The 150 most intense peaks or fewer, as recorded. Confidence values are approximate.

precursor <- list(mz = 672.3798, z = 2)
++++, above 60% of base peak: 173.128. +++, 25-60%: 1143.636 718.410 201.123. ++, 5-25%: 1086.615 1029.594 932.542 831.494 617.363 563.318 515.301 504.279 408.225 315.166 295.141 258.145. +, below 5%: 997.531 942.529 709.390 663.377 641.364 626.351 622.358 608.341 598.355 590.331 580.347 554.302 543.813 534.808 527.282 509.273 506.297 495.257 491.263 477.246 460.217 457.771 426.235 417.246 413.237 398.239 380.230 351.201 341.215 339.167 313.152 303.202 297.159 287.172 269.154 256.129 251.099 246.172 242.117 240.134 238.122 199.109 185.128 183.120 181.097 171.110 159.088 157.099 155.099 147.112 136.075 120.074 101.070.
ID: TVGGPTITLSNGVK, very strong
Theoretical neutral mass: 1342.7456 Da; Bonds covered: 11 of 13; Protein's organism: Heligmosomoides polygyrus; Observed mass: 1342.745 Da; Residues the ladder does not order: T1-V2, G12-V13
Interpreted peaks:
m/z 147.11: y1
m/z 303.20: y3
m/z 417.25: y4
m/z 504.28: y5
m/z 617.36: y6
m/z 718.41: y7
m/z 831.49: y8
m/z 932.54: y9
m/z 1029.59: y10
m/z 515.30: y10++
m/z 1086.62: y11
m/z 543.81: y11++
m/z 1143.64: y12
m/z 201.12: b2
m/z 258.15: b3
m/z 315.17: b4
m/z 626.35: b7
m/z 457.77: y9-H2O++
m/z 506.30: y10-H2O++
m/z 534.81: y11-H2O++
m/z 563.32: y12-H2O++
m/z 240.13: b3-H2O
m/z 297.16: b4-H2O
m/z 495.26: b6-H2O
m/z 608.34: b7-H2O
m/z 709.39: b8-H2O
m/z 173.13: a2
m/z 287.17: a4
m/z 598.36: a7
m/z 663.38: parent-H2O++
m/z 181.10: int(PT-H2O)
m/z 199.11: int(PT)
m/z 256.13: int(GPT)
m/z 313.15: int(GGPT)
m/z 413.24: int(PTIT)

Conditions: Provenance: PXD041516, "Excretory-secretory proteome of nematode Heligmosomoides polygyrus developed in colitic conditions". Derived from Heligmosomoides polygyrus bakeri. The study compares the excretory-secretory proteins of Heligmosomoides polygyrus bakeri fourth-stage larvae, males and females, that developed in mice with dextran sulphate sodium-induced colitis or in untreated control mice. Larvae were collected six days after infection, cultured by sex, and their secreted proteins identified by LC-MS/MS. The proteins were cleaved with trypsin. Which instrument? LTQ Orbitrap Elite.